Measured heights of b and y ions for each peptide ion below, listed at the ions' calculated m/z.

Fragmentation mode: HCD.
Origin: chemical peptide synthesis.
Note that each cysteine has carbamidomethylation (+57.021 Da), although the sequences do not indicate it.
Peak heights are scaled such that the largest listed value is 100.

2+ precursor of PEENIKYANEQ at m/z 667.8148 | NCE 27
(1237.570 | 40.9) (y10)
(1188.553 | 61.4) (b10)
(1108.527 | 100.0) (y9)
(1059.510 | 36.4) (b9)
(979.484 | 43.2) (y8)
(945.468 | 52.3) (b8)
(874.430 | 25.0) (b7)
(865.441 | 25.0) (y7)
(752.357 | 86.4) (y6)
(711.367 | 27.3) (b6)
(624.262 | 36.4) (y5)
(594.780 | 45.5) (b10++)
(583.272 | 90.9) (b5)
(530.259 | 9.1) (b9++)
(473.237 | 4.5) (b8++)
(470.188 | 63.6) (b4)
(461.199 | 15.9) (y4)
(390.162 | 22.7) (y3)
(356.145 | 54.5) (b3)
(276.119 | 25.0) (y2)
(227.103 | 88.6) (b2)
(147.076 | 97.7) (y1)

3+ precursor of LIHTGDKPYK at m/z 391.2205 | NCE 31
(808.420 | 71.4) (y7)
(707.372 | 24.2) (y6)
(637.330 | 7.7) (b6)
(529.785 | 23.1) (y9++)
(513.274 | 12.1) (b9++)
(473.243 | 78.0) (y8++)
(407.229 | 100.0) (y3)
(404.714 | 18.7) (y7++)
(364.234 | 18.7) (b3)
(354.190 | 13.2) (y6++)
(310.176 | 43.9) (y2)
(227.175 | 9.9) (b2)
(204.118 | 16.5) (y3++)
(147.113 | 75.8) (y1)

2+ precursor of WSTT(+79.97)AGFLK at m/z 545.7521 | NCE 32
(904.418 | 88.0) (y8)
(817.386 | 23.0) (y7)
(716.338 | 12.0) (y6)
(535.324 | 88.0) (y5)
(464.287 | 100.0) (y4)
(407.265 | 18.0) (y3)
(274.119 | 33.0) (b2)
(260.197 | 55.0) (y2)
(147.113 | 87.0) (y1)

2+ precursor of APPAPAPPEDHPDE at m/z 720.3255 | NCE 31
(1271.554 | 77.0) (y12)
(1174.501 | 10.0) (y11)
(1103.464 | 83.0) (y10)
(1080.511 | 5.0) (b11)
(1006.411 | 6.0) (y9)
(935.374 | 63.0) (y8)
(838.321 | 6.0) (y7)
(684.807 | 100.0) (y13++)
(636.281 | 9.0) (y12++)
(612.226 | 4.0) (y5)
(587.754 | 3.0) (y11++)
(552.236 | 19.0) (y10++)
(505.277 | 12.0) (b6)
(497.199 | 12.0) (y4)
(468.191 | 21.0) (y8++)
(434.240 | 8.0) (b5)
(360.140 | 25.0) (y3)
(337.187 | 69.0) (b4)
(266.150 | 53.0) (b3)
(263.087 | 2.0) (y2)
(169.097 | 65.0) (b2)
(148.060 | 3.0) (y1)

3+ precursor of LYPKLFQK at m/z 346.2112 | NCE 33
(760.472 | 18.0) (y6)
(663.419 | 76.0) (y5)
(535.324 | 85.0) (y4)
(502.302 | 7.0) (b4)
(422.240 | 63.0) (y3)
(380.739 | 57.0) (y6++)
(332.213 | 7.0) (y5++)
(277.155 | 5.0) (b2)
(275.171 | 44.0) (y2)
(147.113 | 100.0) (y1)

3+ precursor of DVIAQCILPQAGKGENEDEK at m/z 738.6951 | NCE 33
(1414.681 | 9.0) (y13)
(1301.597 | 81.0) (y12)
(1204.544 | 3.0) (y11)
(1076.485 | 23.0) (y10)
(1005.448 | 21.0) (y9)
(1000.491 | 3.0) (y18++)
(948.427 | 6.0) (y8)
(943.949 | 19.0) (y17++)
(908.431 | 9.0) (y16++)
(844.401 | 32.0) (y15++)
(820.332 | 25.0) (y7)
(764.386 | 10.0) (y14++)
(763.310 | 2.0) (y6)
(707.844 | 33.0) (y13++)
(687.313 | 5.0) (b6)
(651.302 | 100.0) (y12++)
(634.268 | 8.0) (y5)
(602.776 | 6.0) (y11++)
(520.225 | 2.0) (y4)
(503.228 | 5.0) (y9++)
(399.224 | 13.0) (b4)
(391.182 | 6.0) (y3)
(328.187 | 41.0) (b3)
(276.155 | 20.0) (y2)
(215.103 | 74.0) (b2)
(147.113 | 9.0) (y1)

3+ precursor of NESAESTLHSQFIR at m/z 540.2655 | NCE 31
(1217.627 | 4.0) (y10)
(1088.585 | 14.0) (y9)
(1001.553 | 10.0) (y8)
(900.505 | 22.0) (y7)
(787.421 | 72.0) (y6)
(752.873 | 8.0) (y13++)
(688.352 | 100.0) (y12++)
(650.362 | 72.0) (y5)
(644.836 | 50.0) (y11++)
(609.317 | 43.0) (y10++)
(563.330 | 13.0) (y4)
(544.796 | 64.0) (y9++)
(501.280 | 16.0) (y8++)
(450.756 | 13.0) (y7++)
(435.271 | 10.0) (y3)
(394.214 | 31.0) (y6++)
(331.125 | 5.0) (b3)
(288.203 | 4.0) (y2)
(244.093 | 40.0) (b2)
(175.119 | 18.0) (y1)

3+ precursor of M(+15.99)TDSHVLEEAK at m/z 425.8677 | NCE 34
(912.479 | 1.0) (y8)
(825.446 | 8.0) (y7)
(688.388 | 51.0) (y6)
(687.277 | 3.0) (b6)
(589.319 | 85.0) (y5)
(588.208 | 7.0) (b5)
(564.780 | 4.0) (y10++)
(514.256 | 33.0) (y9++)
(476.235 | 43.0) (y4)
(456.743 | 27.0) (y8++)
(451.149 | 34.0) (b4)
(413.227 | 42.0) (y7++)
(364.117 | 2.0) (b3)
(347.193 | 23.0) (y3)
(295.163 | 1.0) (y5++)
(294.608 | 3.0) (b5++)
(249.090 | 5.0) (b2)
(218.150 | 100.0) (y2)
(147.113 | 61.0) (y1)